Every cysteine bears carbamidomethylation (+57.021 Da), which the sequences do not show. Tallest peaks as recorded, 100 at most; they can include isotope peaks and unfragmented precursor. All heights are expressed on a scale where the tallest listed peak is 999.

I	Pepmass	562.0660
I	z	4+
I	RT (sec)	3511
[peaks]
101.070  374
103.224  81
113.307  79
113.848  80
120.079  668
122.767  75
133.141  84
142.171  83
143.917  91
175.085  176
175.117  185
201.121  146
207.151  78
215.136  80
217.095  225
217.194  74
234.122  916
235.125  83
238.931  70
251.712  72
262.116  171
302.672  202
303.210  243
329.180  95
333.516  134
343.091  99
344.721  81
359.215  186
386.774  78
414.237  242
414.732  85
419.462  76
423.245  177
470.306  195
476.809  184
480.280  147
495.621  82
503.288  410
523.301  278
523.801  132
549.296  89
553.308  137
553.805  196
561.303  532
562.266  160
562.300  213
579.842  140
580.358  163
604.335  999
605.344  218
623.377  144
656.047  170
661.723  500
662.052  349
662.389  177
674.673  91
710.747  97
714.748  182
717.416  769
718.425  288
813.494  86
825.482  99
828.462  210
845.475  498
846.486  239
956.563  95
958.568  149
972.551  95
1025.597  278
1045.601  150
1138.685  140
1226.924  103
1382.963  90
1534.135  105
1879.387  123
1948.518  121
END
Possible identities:
1) NFDEILRVVISLQLTAEKR isolated at M+1 (low, 50%)
2) N(+0.98)FDEILRVVISLQLTAEKR (low, 40%)
Precursor neutral mass: 2244.235 Da (M+1 peak)
Marked peaks for the first candidate:
- y5, 604.335
- a2, 234.122
- y6, 717.416
- immonium F, 120.079
- y17+++, 661.723
- y7, 845.475
- y4, 503.288
- immonium Q, 101.070
- y17+++ isotope, 662.052
- y6 isotope, 718.425
- y9++, 523.301
- y2, 303.210
- y7-H2O++, 414.237
- y7 isotope, 846.486
- y7-NH3, 828.462
- y5++, 302.672
- y6++, 359.215
- y1, 175.117
- y17+++ 2nd isotope, 662.389
- y7++, 423.245
- b2, 262.116
- y15+++, 580.358
- y9, 1045.601
- y8, 958.568
- internal IS, 201.121
- y16+++, 623.377
- y10++, 579.842
- y9++ isotope, 523.801
- y18+++, 710.747
- internal SLQ, 329.180
- y14++, 813.494
- y7-NH3++, 414.732
- a2 isotope, 235.125
- internal LT, 215.136

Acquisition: The sample was obtained from Homo sapiens. Digestion was done with trypsin. Frag. method: HCD.